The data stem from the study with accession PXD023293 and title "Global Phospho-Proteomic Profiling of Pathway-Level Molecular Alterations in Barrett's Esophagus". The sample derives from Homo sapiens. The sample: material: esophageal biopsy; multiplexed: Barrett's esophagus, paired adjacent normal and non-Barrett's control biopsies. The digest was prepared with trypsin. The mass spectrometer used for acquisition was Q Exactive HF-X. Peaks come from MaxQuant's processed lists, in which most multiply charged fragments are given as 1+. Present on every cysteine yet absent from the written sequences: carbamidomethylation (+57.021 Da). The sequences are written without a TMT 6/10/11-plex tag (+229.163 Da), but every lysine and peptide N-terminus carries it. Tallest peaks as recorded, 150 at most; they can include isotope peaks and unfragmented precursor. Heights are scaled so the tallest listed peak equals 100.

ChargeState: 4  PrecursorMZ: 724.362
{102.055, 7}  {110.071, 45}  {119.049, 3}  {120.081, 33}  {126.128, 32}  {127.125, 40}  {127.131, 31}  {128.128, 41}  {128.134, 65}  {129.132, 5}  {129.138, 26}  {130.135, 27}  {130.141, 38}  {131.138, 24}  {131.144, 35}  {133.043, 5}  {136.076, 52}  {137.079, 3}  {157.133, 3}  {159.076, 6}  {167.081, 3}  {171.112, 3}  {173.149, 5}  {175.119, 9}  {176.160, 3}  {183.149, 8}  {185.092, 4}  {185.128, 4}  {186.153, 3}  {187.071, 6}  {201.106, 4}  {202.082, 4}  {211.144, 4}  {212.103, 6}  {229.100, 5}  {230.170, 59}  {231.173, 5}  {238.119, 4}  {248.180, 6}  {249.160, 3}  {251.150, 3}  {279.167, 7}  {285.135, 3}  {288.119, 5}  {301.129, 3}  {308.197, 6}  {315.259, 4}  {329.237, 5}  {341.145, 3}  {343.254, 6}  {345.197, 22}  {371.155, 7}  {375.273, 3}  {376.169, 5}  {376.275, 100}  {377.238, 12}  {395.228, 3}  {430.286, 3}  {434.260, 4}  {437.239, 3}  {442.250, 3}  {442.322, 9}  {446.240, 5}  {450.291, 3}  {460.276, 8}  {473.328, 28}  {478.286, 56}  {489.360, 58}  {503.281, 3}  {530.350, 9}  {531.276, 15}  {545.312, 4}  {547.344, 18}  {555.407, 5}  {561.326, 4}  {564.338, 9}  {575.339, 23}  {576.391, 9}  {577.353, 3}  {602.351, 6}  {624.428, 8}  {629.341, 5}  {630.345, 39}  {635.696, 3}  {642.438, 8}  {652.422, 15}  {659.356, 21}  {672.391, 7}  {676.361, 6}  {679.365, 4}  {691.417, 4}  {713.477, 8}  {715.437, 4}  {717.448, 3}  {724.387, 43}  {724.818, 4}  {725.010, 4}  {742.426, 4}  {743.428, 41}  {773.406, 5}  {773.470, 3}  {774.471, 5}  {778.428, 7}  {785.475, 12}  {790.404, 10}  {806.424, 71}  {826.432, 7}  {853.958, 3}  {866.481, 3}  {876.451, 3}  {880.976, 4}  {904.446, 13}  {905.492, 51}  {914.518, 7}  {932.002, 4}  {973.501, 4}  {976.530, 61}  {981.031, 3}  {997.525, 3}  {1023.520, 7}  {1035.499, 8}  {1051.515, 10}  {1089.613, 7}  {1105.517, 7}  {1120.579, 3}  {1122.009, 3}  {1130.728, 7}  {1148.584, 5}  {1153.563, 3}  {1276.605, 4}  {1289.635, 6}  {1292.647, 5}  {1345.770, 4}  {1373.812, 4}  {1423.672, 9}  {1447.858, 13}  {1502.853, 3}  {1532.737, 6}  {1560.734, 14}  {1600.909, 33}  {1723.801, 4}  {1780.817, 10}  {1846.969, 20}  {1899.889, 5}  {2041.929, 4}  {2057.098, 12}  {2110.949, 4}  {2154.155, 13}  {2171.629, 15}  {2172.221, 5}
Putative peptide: FTPPLEDSCFHYGFNSNYLK
Estimated confidence: 0.99
Mods: only the fixed ones
Calculated monoisotopic mass: 2893.4151 Da
Share of listed intensity explained: 50%
Backbone bonds with an ion: 15 of 19
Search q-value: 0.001
Source protein: Epoxide hydrolase 1 (EPHX1, P07099)
Neutral mass: 2893.419 Da
Fragment assignments: 376.28 y1, 489.36 y2, 652.42 y3, 377.24 b1, 478.29 b2, 575.34 b3, 672.39 b4, 785.48 b5, 914.52 b6, 1276.61 b9, 1423.67 b10, 1560.73 b11, 1723.80 b12, 1780.82 b13, 2041.93 b15, 1122.01 b17++, 460.28 b2-H2O, 2110.95 b16-H2O, 450.29 a2, 547.34 a3, 1532.74 a11, 308.20 int. PPL, 437.24 int. PPLE, 102.06 Imm-E, 110.07 Imm-H, 120.08 Imm-F, 133.04 Imm-C(cam), 136.08 Imm-Y, 230.17 cleaved tag, 126.13 reporter, 127.13 reporter, 127.13 reporter, 128.13 reporter, 128.13 reporter, 129.13 reporter, 129.14 reporter, 130.14 reporter, 130.14 reporter, 131.14 reporter, 131.14 reporter, 137.08 Imm-Y iso1, 231.17 cleaved tag iso1